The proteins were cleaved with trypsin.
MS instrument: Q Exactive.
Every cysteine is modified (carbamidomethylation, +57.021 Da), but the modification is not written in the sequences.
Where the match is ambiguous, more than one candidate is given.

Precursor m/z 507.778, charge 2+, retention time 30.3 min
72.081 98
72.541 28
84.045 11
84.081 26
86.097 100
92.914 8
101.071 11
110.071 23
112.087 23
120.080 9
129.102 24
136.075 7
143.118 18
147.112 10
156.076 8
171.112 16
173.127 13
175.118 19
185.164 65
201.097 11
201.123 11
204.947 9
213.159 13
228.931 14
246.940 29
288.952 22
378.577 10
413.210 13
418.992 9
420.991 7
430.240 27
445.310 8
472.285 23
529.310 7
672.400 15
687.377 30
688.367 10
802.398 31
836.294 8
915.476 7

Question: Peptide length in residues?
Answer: It contains 10 residues.

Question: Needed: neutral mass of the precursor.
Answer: Take the m/z, subtract 1.00728, multiply what remains by 2, and you get 1013.541 Da.

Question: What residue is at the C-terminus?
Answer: That is arginine (R).

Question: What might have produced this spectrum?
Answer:
1. VLDGTVPTGR 90%

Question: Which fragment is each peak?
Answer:
imm(V) 72.081
imm(L/I) 86.097
imm(R-NH3) 112.087
internal TV-CO 173.127
y1 175.118
a2 185.164
internal TV 201.123
b2 213.159
y4-NH3 413.210
y4 430.240
y5 529.310
y7 687.377
y8 802.398
y9 915.476

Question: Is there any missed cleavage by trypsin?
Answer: None were missed.

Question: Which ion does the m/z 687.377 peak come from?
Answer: The peak at m/z 687.377 is the ion y7, which here means the last 7 residues (GTVPTGR), charge 1+.

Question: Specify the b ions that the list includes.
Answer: b2.